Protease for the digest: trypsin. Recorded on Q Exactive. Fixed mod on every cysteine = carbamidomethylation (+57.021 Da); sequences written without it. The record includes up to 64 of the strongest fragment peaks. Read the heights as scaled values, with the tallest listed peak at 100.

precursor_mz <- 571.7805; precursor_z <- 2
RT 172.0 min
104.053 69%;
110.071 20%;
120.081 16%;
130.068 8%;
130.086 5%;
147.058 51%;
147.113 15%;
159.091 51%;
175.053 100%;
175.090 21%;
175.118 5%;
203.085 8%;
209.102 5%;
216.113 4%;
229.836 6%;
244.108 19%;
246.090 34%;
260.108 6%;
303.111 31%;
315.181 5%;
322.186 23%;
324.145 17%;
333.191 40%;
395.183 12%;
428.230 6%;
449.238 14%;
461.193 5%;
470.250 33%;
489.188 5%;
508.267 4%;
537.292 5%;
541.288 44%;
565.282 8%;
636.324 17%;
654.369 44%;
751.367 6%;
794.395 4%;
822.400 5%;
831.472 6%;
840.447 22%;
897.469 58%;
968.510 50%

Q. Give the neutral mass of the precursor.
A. From (m/z − 1.00728) × 2 we get 1141.546 Da.

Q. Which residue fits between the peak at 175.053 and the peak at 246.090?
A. Measured gap 71.037 versus residue mass 71.037: a match to alanine (A).

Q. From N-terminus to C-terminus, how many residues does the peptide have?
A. Residue count: 9.

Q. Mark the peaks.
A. {"147.113": "y1", "333.191": "y2", "470.250": "y3", "541.288": "y4", "654.369": "y5", "840.447": "y6", "897.469": "y7", "449.238": "y7^2", "968.510": "y8", "175.053": "b1", "246.090": "b2", "303.111": "b3", "489.188": "b4", "130.086": "y1-17", "315.181": "y2-18", "147.058": "a1", "461.193": "a4", "209.102": "int. AH", "216.113": "int. GW-28", "244.108": "int. GW", "322.186": "int. LAH", "324.145": "int. HW", "395.183": "int. AHW", "428.230": "int. AGWL", "508.267": "int. WLAH", "104.053": "immonium M", "110.071": "immonium H", "159.091": "immonium W"}

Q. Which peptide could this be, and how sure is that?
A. (carb)-MAGWLAHWK
Estimated confidence: 90%
Lower-ranked matches: n/a